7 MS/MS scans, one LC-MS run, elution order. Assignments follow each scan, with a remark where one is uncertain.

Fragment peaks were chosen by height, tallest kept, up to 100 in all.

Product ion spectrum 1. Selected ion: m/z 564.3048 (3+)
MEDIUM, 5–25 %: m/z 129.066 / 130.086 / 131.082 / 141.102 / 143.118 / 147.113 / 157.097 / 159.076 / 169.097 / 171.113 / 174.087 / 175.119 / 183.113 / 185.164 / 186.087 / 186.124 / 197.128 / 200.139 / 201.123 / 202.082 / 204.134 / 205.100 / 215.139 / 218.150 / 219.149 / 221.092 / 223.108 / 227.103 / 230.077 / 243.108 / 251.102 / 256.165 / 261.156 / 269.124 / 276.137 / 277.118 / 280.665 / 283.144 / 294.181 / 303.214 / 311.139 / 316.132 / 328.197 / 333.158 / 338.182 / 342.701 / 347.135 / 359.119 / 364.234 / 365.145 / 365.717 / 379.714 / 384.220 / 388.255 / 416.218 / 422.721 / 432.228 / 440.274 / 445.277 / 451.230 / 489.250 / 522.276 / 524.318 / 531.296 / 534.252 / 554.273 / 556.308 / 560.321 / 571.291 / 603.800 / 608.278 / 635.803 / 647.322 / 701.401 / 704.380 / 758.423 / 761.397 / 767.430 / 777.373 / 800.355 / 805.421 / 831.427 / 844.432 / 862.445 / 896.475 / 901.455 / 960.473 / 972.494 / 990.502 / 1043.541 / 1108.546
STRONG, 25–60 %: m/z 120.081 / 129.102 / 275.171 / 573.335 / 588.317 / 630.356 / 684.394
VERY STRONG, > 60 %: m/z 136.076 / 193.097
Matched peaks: {"y1-H2O": 129.102, "b5": 588.317, "y6": 573.335, "y1": 147.113, "y9": 862.445, "y2": 218.150, "y7": 704.380, "y4": 388.255, "b3": 432.228, "y1-NH3": 130.086, "b7": 758.423, "b6": 701.401, "b4": 489.250, "y9-H2O^2": 422.721, "y11": 990.502, "y11-H2O": 972.494, "int(GAG)": 186.087, "int(GQG)": 243.108, "a5": 560.321, "y8": 805.421, "b2": 333.158, "y9-H2O": 844.432, "b7^2": 379.714, "b5-NH3": 571.291, "b2-NH3": 316.132, "y6-NH3": 556.308, "y2-NH3": 201.123, "y2-H2O": 200.139, "int(GTMG)": 347.135, "int(VGV)": 256.165, "b5-CH4SO": 524.318}
Leading candidate: [+57.0215]-M[+15.9949]KVGVIGAGTMGQGIAK (60%); else M[+15.9949]K[+57.0215]VGVIGAGTMGQGIAK (15%)
Observed mass: 1689.893 Da

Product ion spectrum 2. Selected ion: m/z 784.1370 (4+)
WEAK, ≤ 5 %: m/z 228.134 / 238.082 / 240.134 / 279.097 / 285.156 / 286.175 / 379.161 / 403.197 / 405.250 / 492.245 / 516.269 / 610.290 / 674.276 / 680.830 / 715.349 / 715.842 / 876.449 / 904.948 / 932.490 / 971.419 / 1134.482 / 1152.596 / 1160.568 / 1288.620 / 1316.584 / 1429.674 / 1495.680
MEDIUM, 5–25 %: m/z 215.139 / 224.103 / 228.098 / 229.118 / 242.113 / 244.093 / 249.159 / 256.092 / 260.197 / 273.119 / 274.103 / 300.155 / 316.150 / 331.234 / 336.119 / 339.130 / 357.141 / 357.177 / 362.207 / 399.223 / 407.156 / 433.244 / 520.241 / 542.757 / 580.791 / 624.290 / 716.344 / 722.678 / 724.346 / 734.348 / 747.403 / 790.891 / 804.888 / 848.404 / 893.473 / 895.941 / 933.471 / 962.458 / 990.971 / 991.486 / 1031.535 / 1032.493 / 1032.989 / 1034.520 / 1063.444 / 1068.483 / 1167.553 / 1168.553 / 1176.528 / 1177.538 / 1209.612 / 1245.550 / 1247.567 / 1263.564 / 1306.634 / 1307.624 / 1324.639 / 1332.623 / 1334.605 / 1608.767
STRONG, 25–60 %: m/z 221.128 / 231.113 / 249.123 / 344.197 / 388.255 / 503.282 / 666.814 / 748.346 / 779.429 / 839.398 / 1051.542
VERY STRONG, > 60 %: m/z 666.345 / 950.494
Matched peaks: {"y6": 666.345, "y9": 950.494, "y4": 388.255, "b15-H2O^2": 839.398, "b3-H2O": 344.197, "b13^2": 748.346, "b12^2": 666.814, "a2": 221.128, "b2": 249.123, "y5": 503.282, "b2-H2O": 231.113, "y10": 1051.542, "y7": 779.429, "b15^2": 848.404, "y8": 893.473, "b14^2": 804.888, "y2": 260.197, "int(YDGA)": 407.156, "int(TGN)": 273.119, "int(GDY)": 336.119, "b4": 433.244, "b3": 362.207, "b17^2": 962.458, "int(SID)": 316.150, "y9-NH3": 933.471, "int(DGT-H2O)": 256.092, "int(DGA)": 244.093, "int(TL)": 215.139, "int(ID)": 229.118, "y13": 1324.639, "y12": 1209.612, "b19-NH3^2": 1032.989, "b22-H2O^2": 1168.553, "b9": 1031.535, "b18^2": 990.971, "b10^2": 580.791, "int(DGAI)": 357.177, "b12": 1332.623, "y10-NH3": 1034.520, "b16-H2O^2": 895.941, "y3": 331.234, "b14": 1608.767, "y13-H2O": 1306.634, "b19-H2O^2": 1032.493, "int(DGT)": 274.103, "b7": 747.403, "int(TLA)": 286.175, "y9-H2O": 932.490, "a4": 405.250, "int(DY)": 279.097, "b16^2": 904.948, "int(NI)": 228.134, "b9^2": 516.269, "b10": 1160.568, "y11": 1152.596, "b13": 1495.680, "int(GNI)": 285.156}
Leading candidate: FTLAGKEFHEGDYISIDGTTGNIYDGAIK isolated at M+1 (99%)
Chemical formula: C141H210N34O47; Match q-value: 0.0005; Species: Roseburia intestinalis; Observed mass: 3132.519 Da (M+1 peak)

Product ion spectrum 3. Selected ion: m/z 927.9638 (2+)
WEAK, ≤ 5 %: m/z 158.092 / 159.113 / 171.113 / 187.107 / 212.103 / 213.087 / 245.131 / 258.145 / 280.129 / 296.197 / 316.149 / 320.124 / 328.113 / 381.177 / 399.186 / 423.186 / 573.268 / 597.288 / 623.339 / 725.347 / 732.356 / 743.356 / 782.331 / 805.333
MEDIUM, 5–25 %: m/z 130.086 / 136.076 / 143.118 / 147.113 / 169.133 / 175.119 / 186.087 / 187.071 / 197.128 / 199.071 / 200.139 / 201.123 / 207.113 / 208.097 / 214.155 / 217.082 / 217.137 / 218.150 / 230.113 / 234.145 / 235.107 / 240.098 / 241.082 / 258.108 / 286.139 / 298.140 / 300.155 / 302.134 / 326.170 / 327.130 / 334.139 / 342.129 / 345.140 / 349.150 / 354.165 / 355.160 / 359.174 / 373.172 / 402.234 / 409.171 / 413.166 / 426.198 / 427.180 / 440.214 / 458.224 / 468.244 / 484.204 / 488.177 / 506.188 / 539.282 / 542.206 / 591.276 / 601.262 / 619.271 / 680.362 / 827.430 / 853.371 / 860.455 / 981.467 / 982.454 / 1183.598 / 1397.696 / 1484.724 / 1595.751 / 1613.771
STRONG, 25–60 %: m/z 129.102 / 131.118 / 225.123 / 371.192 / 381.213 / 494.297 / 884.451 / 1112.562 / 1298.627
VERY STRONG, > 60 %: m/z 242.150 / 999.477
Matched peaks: {"b2": 242.150, "y9": 999.477, "y8": 884.451, "y12": 1298.627, "y3": 381.213, "b2-NH3": 225.123, "y10": 1112.562, "b3": 371.192, "y4": 494.297, "y1-H2O": 129.102, "int(QE)": 258.108, "y11": 1183.598, "y2": 218.150, "imm(Y)": 136.076, "y1": 147.113, "b4-H2O": 440.214, "y6": 680.362, "y14": 1484.724, "int(ESV-H2O)": 298.140, "y15": 1613.771, "int(DAL)": 300.155, "int(QES-H2O)": 327.130, "y7": 827.430, "y1-NH3": 130.086, "int(QES)": 345.140, "y13": 1397.696, "b4": 458.224, "int(ES-H2O)": 199.071, "b3-NH3": 354.165, "int(YA-CO)": 207.113, "int(DA)": 187.071, "a2": 214.155, "int(SVDA)": 373.172, "int(SVD)": 302.134, "int(VDA)": 286.139, "y9-NH3": 982.454, "b5-H2O": 539.282, "int(ES)": 217.082, "int(QE-CO)": 230.113, "y15-H2O": 1595.751, "y2-NH3": 201.123, "int(QE-H2O)": 240.098, "int(FGE)": 334.139, "y9-H2O": 981.467, "y2-H2O": 200.139, "int(YA)": 235.107, "y5": 623.339, "int(SV-CO)": 159.113, "b7-H2O": 725.347, "int(ESV)": 316.149, "b7": 743.356, "int(SV)": 187.107, "int(N[+0.9840]GF)": 320.124}
Leading candidate: LQESVDALN[+0.9840]GFGEIYAK (99%)
Chemical formula: C83H127N19O29; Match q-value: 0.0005; Observed mass: 1853.913 Da

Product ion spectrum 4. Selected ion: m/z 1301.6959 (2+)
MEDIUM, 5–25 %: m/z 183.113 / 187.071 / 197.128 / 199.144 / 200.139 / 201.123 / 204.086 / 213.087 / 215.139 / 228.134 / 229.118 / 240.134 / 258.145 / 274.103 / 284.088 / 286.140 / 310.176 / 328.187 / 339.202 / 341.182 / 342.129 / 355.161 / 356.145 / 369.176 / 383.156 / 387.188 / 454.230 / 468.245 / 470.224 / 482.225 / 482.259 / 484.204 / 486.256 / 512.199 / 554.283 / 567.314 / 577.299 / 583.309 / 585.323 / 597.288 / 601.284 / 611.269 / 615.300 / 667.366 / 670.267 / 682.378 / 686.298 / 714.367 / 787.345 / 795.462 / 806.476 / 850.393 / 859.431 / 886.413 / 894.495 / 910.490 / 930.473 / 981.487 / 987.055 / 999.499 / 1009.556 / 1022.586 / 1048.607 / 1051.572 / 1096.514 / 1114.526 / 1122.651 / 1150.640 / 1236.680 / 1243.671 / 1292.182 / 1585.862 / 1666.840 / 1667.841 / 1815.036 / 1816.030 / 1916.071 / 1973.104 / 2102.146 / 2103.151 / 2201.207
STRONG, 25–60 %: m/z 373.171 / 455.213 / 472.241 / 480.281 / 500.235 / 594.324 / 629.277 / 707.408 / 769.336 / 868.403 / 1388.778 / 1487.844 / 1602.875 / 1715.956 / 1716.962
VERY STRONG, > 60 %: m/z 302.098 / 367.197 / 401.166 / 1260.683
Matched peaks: {"b4": 401.166, "y11": 1260.683, "b3": 302.098, "y3": 367.197, "y13": 1487.844, "y14": 1602.875, "b5": 500.235, "b9-H2O": 868.403, "b8-H2O": 769.336, "y15 13C": 1716.962, "y5": 594.324, "y12": 1388.778, "y6": 707.408, "y15": 1715.956, "y4": 480.281, "a4": 373.171, "b6": 629.277, "a5": 472.241, "int(PDEI)": 455.213, "y18": 1973.104, "b8": 787.345, "b4-H2O": 383.156, "int(LN)": 228.134, "int(PDEIV)": 554.283, "y2": 310.176, "int(EV)": 229.118, "int(PDE)": 342.129, "y7": 806.476, "y19 13C": 2103.151, "y16 13C": 1816.030, "int(EVV)": 328.187, "b9": 886.413, "int(VV)": 199.144, "int(GTV-H2O)": 240.134, "y18^2": 987.055, "y16": 1815.036, "int(TV)": 201.123, "y9": 1048.607, "y19": 2102.146, "y23^2": 1243.671, "int(TV-H2O)": 183.113, "precursor-H2O^2": 1292.182, "b5-H2O": 482.225, "b11": 1114.526, "int(GE)": 187.071, "int(PD)": 213.087, "b7": 686.298, "int(KPD)": 341.182, "a6": 601.284, "int(PDEIVL)": 667.366, "int(VEGT)": 387.188, "y21^2": 1150.640, "int(GTV)": 258.145, "int(GEV)": 286.140, "b6-H2O": 611.269, "b10-H2O": 981.487, "y5-NH3": 577.299, "b3-H2O": 284.088, "y20": 2201.207, "a3": 274.103, "b10": 999.499, "y17": 1916.071, "int(LN-CO)": 200.139, "y19^2": 1051.572, "b11-H2O": 1096.514, "int(KPDE)": 470.224}
Leading candidate: N[+0.9840]GEVVEGTVIDVKPDEIVLNIGYK isolated at M+1 (90%)
Chemical formula: C116H189N27O40; Species: Roseburia intestinalis; Observed mass: 2601.377 Da (M+1 peak)

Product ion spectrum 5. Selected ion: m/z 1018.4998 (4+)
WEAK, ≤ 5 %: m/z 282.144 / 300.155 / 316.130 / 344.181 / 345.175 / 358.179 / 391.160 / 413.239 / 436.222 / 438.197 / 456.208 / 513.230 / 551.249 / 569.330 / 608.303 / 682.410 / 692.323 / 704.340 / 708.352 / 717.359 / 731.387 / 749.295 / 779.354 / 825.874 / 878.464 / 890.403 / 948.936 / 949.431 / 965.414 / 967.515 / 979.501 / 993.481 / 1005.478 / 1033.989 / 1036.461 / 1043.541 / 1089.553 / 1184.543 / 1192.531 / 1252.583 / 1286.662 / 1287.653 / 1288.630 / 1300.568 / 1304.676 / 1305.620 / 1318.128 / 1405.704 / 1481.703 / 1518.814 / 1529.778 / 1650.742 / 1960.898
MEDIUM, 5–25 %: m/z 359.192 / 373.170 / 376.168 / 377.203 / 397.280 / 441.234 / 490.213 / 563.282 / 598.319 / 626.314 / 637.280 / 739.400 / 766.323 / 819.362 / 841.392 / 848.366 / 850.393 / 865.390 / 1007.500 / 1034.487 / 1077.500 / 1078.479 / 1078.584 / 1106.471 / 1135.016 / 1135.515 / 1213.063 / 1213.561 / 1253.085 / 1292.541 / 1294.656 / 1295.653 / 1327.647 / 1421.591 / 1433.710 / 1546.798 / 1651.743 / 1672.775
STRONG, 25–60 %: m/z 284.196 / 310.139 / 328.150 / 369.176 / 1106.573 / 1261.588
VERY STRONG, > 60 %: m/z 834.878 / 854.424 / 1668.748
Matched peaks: {"y14^2": 834.878, "y14": 1668.748, "y23^2": 1261.588, "b9": 1106.573, "int(GIL)": 284.196, "int(PTE)": 328.150, "int(PTE-H2O)": 310.139, "int(PGVD)": 369.176, "b13": 1546.798, "b12": 1433.710, "y20^2 13C": 1135.515, "b8": 1007.500, "int(PTEL)": 441.234, "y7": 850.393, "y4": 563.282, "int(PMFNFE)": 766.323, "y22^2 13C": 1213.561, "y19^2": 1077.500, "y20^2": 1135.016, "y23^3": 841.392, "y18^2 13C": 1034.487, "y23-NH3^2": 1253.085, "int(PMFN)": 490.213, "int(PMFNF)": 637.280, "y3-H2O": 359.192, "y22^2": 1213.063, "y3": 377.203, "int(PMF)": 376.168, "y14-H2O 13C": 1651.743, "int(DSGI)": 373.170, "y14-H2O^2": 825.874, "int(NFE)": 391.160, "y21^2": 1184.543, "int(PGVDSG)": 513.230, "b9-NH3": 1089.553, "y6": 779.354, "y27^2": 1481.703, "y23-H2O^2": 1252.583, "y18^2": 1033.989, "y16^2 13C": 949.431, "b11-NH3": 1287.653, "b11": 1304.676, "int(EW)": 316.130, "y5": 692.323, "y24^2": 1318.128, "y14-H2O": 1650.742, "b12-H2O^2": 708.352, "b11-H2O": 1286.662, "y11": 1300.568, "b7": 878.464, "y8": 965.414, "y4^2": 282.144, "int(PRDTYA)": 704.340, "b12^2": 717.359, "a8": 979.501, "int(TEL)": 344.181, "b6": 731.387, "y16^2": 948.936, "b13-NH3": 1529.778, "int(PGVDS)": 456.208, "y9": 1036.461, "y17^2": 1005.478}
Leading candidate: KIPMFNFEVPTELPGVDSGILDPRDTYADASEWETK isolated at M+3 (99%)
Chemical formula: C183H275N43O60S; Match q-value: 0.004; Species: Roseburia intestinalis; Observed mass: 4069.970 Da (M+3 peak)

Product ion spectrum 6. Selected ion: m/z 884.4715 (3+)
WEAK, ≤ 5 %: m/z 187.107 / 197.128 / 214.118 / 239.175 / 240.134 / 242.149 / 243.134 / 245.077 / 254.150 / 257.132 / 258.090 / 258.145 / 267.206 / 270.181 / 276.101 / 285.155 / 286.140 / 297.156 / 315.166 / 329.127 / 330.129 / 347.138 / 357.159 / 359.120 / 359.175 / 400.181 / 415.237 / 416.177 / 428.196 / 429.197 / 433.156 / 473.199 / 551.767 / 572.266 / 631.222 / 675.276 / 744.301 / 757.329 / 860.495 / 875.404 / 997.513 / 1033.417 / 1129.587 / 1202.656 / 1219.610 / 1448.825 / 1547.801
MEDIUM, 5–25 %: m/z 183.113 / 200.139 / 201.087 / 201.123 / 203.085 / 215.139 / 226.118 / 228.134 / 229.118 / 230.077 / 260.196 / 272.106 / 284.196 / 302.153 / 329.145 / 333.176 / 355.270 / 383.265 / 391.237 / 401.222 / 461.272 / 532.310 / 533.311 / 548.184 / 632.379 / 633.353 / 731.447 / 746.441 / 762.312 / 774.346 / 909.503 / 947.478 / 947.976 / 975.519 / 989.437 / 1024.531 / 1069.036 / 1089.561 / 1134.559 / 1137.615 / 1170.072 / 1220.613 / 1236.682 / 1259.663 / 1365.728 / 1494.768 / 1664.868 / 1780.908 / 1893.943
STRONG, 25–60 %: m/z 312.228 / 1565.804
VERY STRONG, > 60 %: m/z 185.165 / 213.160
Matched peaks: {"b2": 213.160, "a2": 185.165, "b3": 312.228, "y14": 1565.804, "y10": 1137.615, "y9": 1024.531, "b4": 383.265, "y3": 333.176, "y8": 909.503, "y6": 633.353, "int(VND)": 329.145, "y13": 1494.768, "y12": 1365.728, "int(IVA)": 284.196, "y5 13C": 533.311, "y4": 461.272, "y11": 1236.682, "int(VAM)": 302.153, "y5": 532.310, "int(ND)": 230.077, "y7": 746.441, "y20^2": 1069.036, "y17^2 13C": 947.976, "y17": 1893.943, "int(EV-CO)": 201.123, "int(EV)": 229.118, "y15": 1664.868, "int(AE)": 201.087, "y21^2": 1134.559, "int(AM)": 203.085, "int(AK)": 200.139, "a4": 355.270, "int(LT)": 215.139, "y22^2": 1170.072, "y17^2": 947.478, "int(SV)": 187.107, "int(IVAM)": 415.237, "int(SVND)": 416.177, "int(NDVA)": 400.181, "y14-H2O": 1547.801, "int(MGS-H2O)": 258.090, "int(AEE)": 330.129, "y3-H2O": 315.166, "int(MGS)": 276.101, "int(VAEE)": 429.197, "int(LT-H2O)": 197.128, "int(VN)": 214.118, "y23^2": 1219.610, "int(DVA)": 286.140, "int(AMGS)": 347.138, "int(VAMG)": 359.175, "y2-H2O": 258.145}
Leading candidate: VIVAMGSVNDVAEEVIDYLTAKGEK isolated at M+1 (90%)
Chemical formula: C116H192N28O40S; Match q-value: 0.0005; Species: Roseburia intestinalis; Observed mass: 2650.393 Da (M+1 peak)

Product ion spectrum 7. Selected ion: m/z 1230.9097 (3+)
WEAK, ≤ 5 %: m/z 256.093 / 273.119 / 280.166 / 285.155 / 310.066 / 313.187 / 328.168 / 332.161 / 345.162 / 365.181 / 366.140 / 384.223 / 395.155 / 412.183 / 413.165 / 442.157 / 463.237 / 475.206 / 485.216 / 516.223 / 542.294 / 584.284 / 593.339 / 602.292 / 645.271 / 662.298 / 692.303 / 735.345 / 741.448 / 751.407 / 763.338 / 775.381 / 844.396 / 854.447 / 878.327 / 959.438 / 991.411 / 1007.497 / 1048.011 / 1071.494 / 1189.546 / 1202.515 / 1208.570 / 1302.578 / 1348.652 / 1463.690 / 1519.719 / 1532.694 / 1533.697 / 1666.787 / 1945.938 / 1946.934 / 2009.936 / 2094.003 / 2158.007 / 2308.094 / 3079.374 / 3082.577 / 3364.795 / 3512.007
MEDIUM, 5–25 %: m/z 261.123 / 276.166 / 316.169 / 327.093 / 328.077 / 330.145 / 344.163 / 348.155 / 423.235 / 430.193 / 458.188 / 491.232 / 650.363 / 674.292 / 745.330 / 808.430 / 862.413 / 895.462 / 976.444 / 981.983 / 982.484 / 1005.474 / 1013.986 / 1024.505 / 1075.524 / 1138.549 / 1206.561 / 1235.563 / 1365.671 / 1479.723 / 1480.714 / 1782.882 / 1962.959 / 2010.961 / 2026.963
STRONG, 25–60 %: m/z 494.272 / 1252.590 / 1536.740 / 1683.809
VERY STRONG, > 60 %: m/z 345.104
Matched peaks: {"b3": 345.104, "y12": 1252.590, "y4": 494.272, "y15": 1536.740, "y16": 1683.809, "y9": 895.462, "int(PM[+15.9949]V)": 344.163, "y19-CH4SO": 1962.959, "y19": 2026.963, "y3": 423.235, "y19^2": 1013.986, "b3-NH3": 328.077, "y11": 1138.549, "y8": 808.430, "a4": 430.193, "b4": 458.188, "y13": 1365.671, "y2": 276.166, "y10": 1024.505, "y6": 650.363, "int(PYS)": 348.155, "int(PY)": 261.123, "y14 13C": 1480.714, "b3-H2O": 327.093, "y19-CH4SO^2 13C": 982.484, "int(PYS-H2O)": 330.145, "y14": 1479.723, "int(PM[+15.9949]VF)": 491.232, "y17": 1782.882, "y19-NH3^2": 1005.474, "y12-NH3": 1235.563, "y19-CH4SO^2": 981.983, "int(PM[+15.9949]VFGN)": 662.298, "y5": 593.339, "y16-NH3": 1666.787, "y19-NH3": 2009.936, "y20": 2158.007, "y15-NH3": 1519.719, "int(AVN)": 285.155, "y7": 751.407, "int(PYSWGT)": 692.303, "b14 13C": 1533.697, "int(AVNV)": 384.223, "int(VNV)": 313.187, "b8": 991.411, "y20-CH4SO": 2094.003, "int(VMPM[+15.9949])": 475.206, "int(VMP)": 328.168, "int(NVM)": 345.162, "b14": 1532.694, "b29-H2O": 3079.374, "y13-NH3": 1348.652, "b11-H2O": 1202.515}
Leading candidate: DNDIPYSWGTAVNVMPM[+15.9949]VFGNLNNESGTGVAFTR isolated at M+1 (95%)
Chemical formula: C161H241N43O53S2; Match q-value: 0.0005; Species: Roseburia intestinalis; Observed mass: 3689.707 Da (M+1 peak)

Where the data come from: organism=Roseburia intestinalis L1-82. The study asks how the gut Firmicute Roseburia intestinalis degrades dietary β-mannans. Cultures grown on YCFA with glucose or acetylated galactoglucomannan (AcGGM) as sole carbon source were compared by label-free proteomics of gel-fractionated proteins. Sample conditions: strain: L1-82; genome: PRJNA30005; medium: YCFA with 0.5% glucose; time: mid-exponential phase. The sample was digested using trypsin. The spectra come from Q Exactive, and fragmentation was by HCD.